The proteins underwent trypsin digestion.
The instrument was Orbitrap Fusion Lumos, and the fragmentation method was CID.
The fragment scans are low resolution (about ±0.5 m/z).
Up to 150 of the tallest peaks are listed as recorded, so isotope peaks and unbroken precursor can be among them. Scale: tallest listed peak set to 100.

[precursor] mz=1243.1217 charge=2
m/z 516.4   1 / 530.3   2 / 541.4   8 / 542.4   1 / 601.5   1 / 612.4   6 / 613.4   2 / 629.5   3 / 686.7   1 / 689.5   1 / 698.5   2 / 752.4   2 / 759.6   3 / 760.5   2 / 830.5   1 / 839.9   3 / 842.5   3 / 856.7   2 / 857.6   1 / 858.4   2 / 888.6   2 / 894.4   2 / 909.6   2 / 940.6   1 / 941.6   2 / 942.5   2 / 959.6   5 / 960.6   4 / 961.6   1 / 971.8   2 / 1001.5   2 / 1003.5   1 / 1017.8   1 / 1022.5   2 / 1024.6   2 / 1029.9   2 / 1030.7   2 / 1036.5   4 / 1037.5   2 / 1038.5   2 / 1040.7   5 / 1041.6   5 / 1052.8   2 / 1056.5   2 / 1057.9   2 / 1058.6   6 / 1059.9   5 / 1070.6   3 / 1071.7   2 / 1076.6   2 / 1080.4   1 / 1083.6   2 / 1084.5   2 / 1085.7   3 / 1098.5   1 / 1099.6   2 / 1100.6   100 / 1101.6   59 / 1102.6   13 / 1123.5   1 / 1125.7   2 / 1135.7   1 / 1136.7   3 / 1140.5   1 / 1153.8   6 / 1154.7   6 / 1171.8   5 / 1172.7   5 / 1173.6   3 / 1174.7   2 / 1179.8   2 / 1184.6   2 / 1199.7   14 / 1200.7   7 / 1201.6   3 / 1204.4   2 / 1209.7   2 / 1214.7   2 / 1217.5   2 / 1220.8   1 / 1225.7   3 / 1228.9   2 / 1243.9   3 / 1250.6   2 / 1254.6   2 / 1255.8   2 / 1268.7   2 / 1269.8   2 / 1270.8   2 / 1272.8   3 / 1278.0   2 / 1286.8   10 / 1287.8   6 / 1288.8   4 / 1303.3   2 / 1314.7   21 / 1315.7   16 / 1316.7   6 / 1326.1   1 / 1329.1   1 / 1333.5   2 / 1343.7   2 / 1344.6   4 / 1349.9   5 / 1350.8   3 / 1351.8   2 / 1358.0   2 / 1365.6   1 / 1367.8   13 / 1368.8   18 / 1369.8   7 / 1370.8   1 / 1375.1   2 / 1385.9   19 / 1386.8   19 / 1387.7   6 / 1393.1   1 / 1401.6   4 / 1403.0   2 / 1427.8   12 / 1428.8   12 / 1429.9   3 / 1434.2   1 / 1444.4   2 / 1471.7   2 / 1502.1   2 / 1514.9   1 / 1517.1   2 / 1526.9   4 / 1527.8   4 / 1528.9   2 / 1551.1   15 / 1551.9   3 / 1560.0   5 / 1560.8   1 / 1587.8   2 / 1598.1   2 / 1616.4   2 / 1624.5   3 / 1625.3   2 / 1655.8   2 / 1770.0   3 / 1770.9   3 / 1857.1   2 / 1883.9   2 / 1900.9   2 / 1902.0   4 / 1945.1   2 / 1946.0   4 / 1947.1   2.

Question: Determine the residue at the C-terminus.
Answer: Arginine (R)

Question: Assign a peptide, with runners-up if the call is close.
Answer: TTILGVMNEVIDVPDEM[+15.9949]APTAPR (near certain, 99%)

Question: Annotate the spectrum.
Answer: y5 541.4, y6 +A 612.4, y7 +M[+15.9949] 759.6, y8 +E 888.6, y10 +PD 1100.6, y11 +V 1199.7, y12 +D 1314.7, y13 +I 1427.8, y14 +V 1526.9, y16 +NE 1770.0, y20^2 1085.7, b9 959.6, b10 +V 1058.6, b11 +I 1171.8, b12 +D 1286.8, b13 +V 1385.9, b18 1945.1, y10-NH3 1083.6, b9-NH3 942.5, b10-H2O 1040.7, b10-NH3 1041.6, b11-H2O 1153.8, b11-NH3 1154.7, b12-H2O 1268.7, b13-H2O 1367.8, b13-NH3 1368.8, y5+i 542.4, y6+i 613.4, b9+i 960.6, y10-NH3+i 1084.5, y10+i 1101.6, y11+i 1200.7, b12+i 1287.8, y12+i 1315.7, b13-NH3+i 1369.8, b13+i 1386.8, y13+i 1428.8, y14+i 1527.8, y16+i 1770.9

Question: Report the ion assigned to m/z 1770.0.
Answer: The peak at m/z 1770.0 is y16: the last 16 residues (NEVIDVPDEMAPTAPR), charge 1+.

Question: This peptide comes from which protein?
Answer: Polyribonucleotide nucleotidyltransferase (pnp, U1F923), residues 561 to 583.

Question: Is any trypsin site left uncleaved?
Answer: Count: 0.

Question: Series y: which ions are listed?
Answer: y5, y6, y7, y8, y10, y11, y12, y13, y14, y16 and y20.